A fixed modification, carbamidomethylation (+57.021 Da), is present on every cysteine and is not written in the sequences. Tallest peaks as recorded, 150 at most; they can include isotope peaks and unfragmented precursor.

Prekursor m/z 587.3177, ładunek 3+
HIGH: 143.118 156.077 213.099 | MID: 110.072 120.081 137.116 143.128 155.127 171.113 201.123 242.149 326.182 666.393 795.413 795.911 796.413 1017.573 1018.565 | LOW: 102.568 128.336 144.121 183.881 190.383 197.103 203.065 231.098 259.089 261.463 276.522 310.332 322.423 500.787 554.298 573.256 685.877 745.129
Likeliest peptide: GLSDEQIHTILQVLGH, probability 90%
Molecular formula: C77H126N22O25; Theoretical neutral mass: 1758.9264 Da; Error: +2.7 ppm; Explained intensity: 70%; Species: Homo sapiens; Precursor neutral mass: 1758.931 Da; Order not shown by the fragments: G1-L2, S3-I10, L11-V13
Labelled peaks: 156.08 [y1], 213.10 [y2], 326.18 [y3], 666.39 [y6], 795.41 [y14++], 171.11 [b2], 500.79 [y9-NH3++], 685.88 [y12-NH3++], 143.12 [a2], 201.12 [int. LS], 203.07 [int. SD], 242.15 [int. QI], 110.07 [imm(H)], 144.12 [a2 isotope]

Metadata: Organism of origin: Homo sapiens. The sample: material: formalin-fixed paraffin-embedded tumor tissue; clinical group: diffuse large B-cell lymphoma; mixed: patient tumor and super-SILAC cell line standard; extract: tryptic peptides, strong anion exchange fractionation. Tandem mass spectra were obtained by HCD.